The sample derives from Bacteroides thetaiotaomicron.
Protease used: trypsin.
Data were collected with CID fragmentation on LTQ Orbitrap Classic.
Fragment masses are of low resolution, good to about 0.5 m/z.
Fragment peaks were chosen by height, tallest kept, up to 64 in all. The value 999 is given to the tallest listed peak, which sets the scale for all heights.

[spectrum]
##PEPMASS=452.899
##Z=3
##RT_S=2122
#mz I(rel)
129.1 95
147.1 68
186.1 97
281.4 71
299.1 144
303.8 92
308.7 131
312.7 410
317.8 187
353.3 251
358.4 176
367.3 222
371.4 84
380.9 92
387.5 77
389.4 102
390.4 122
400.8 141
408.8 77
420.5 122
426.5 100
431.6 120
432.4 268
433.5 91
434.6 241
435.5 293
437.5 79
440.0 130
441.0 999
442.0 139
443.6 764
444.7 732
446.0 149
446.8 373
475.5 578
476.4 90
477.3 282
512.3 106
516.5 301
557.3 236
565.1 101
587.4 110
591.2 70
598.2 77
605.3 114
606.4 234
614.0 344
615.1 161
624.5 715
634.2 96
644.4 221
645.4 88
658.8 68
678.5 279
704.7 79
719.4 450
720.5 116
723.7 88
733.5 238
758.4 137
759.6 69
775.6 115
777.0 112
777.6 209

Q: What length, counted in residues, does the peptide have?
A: The peptide has 13 residues.

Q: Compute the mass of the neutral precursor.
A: The expression (m/z − 1.00728) × 3 evaluates to 1355.675 Da.

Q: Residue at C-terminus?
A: It is lysine (K).

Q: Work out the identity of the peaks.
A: 147.1 y1; 281.4 b3-H2O; 312.7 y6^2; 317.8 b6^2; 367.3 b7^2; 390.4 y4; 441.0 b8^2; 475.5 b9-H2O^2; 477.3 y5; 624.5 y6; 733.5 b7

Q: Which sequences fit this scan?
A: KIGM[Oxidation]TSVFSADGK
Confidence: firm, 99%
Other possibilities: none